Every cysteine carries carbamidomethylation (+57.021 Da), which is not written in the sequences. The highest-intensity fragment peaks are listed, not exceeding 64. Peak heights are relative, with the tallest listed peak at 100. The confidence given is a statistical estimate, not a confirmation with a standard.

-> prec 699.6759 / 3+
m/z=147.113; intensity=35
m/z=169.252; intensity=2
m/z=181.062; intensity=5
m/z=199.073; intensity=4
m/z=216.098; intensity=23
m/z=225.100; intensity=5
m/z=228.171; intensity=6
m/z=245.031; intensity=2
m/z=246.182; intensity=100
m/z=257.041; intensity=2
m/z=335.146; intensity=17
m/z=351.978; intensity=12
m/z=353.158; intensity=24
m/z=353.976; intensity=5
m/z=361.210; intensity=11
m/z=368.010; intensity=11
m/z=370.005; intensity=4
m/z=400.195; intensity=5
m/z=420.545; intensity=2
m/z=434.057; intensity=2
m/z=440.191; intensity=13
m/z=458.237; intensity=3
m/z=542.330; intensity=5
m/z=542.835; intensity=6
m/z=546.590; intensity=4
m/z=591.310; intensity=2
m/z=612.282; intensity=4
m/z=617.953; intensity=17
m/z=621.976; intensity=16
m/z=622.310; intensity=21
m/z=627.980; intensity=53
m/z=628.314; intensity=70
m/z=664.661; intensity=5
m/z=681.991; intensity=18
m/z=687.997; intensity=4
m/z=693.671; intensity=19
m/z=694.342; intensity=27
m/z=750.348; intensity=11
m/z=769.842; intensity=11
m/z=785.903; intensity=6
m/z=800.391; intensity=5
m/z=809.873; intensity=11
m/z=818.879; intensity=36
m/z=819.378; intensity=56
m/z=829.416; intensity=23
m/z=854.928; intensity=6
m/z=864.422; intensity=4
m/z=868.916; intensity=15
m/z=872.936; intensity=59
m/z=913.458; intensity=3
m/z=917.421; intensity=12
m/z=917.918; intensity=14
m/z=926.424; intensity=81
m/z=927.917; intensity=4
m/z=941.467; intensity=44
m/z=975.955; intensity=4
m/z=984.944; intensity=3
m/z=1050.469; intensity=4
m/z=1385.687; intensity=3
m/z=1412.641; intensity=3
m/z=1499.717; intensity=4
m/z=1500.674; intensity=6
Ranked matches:
1. SQHSSSTSHWRQEVVDVK (99%)
Molecular formula: C88H137N29O31; Precursor error: +1.1 ppm; Matched intensity: 71%; Bonds covered: 9 of 17; Neutral mass: 2096.006 Da; Residues whose order the peaks leave open: S1-Q2, S6-E13
Ions assigned: [(147.11, "y1"), (246.18, "y2"), (361.21, "y3"), (785.90, "y13(2+)"), (829.42, "y14(2+)"), (872.94, "y15(2+)"), (941.47, "y16(2+)"), (627.98, "y16(3+)"), (216.10, "b2"), (353.16, "b3"), (440.19, "b4"), (769.84, "b13(2+)"), (819.38, "b14(2+)"), (868.92, "b15(2+)"), (926.42, "b16(2+)"), (975.96, "b17(2+)"), (228.17, "y2-H2O"), (864.42, "y15-NH3(2+)"), (199.07, "b2-NH3"), (335.15, "b3-H2O"), (917.42, "b16-H2O(2+)"), (917.92, "b16-NH3(2+)"), (693.67, "precursor-H2O(3+)"), (225.10, "int HS"), (628.31, "y16(3+)+i")]

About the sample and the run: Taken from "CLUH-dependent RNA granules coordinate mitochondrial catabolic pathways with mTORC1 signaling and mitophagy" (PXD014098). Sampled organism(s): Mus musculus. Proteins extracted in 4% SDS, acetone precipitated, reduced/alkylated, LysC/trypsin digested, SDB-RPS StageTip desalted; Easy nLC 1000 with 50 cm C18 column, 240 min gradient, Q Exactive Plus DDA top10 HCD; MaxQuant LFQ. Experimental condition: material: primary hepatocytes; genotype: liver-specific Cluh knockout. Digested with trypsin. Fragmented using HCD.